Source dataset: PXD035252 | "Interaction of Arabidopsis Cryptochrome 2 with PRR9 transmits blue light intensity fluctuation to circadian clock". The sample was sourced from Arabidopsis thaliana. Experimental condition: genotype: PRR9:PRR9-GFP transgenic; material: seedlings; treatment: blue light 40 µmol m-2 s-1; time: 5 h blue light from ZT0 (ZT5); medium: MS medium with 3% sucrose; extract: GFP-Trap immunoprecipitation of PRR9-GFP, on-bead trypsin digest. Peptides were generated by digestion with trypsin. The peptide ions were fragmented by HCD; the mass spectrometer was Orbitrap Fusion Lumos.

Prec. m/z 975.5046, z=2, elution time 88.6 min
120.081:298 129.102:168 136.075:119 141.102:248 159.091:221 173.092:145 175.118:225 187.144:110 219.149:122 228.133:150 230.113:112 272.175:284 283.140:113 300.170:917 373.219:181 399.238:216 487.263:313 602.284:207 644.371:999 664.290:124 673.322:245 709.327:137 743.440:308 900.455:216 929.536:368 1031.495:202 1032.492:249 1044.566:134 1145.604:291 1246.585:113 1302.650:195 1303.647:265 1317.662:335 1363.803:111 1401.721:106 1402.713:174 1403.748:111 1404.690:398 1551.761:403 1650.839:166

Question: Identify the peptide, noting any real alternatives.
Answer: IWVFSGDTDSVVPITGTR
Probability: 0.99

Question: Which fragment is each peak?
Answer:
  120.08 F immonium
  159.09 W immonium
  175.12 y_1
  272.18 a_2
  300.17 b_2
  399.24 b_3
  644.37 y_6
  743.44 y_7
  929.54 y_9
  1044.57 y_10
  1145.60 y_11
  1317.66 y_13
  1404.69 y_14
  1551.76 y_15
  1650.84 y_16

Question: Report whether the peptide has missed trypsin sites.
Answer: None were missed.

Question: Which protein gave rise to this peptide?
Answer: Serine carboxypeptidase-like 26 (SCPL26, Q9ZQQ0), residues 367 to 384; the same sequence is also encoded elsewhere (other genes: 2).

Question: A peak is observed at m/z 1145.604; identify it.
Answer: The peak at m/z 1145.604 is y_11: the last 11 residues (TDSVVPITGTR), charge 1+.

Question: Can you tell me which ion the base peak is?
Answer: m/z 644.371 is due to y_6, that is, the last 6 residues (PITGTR), charge 1+.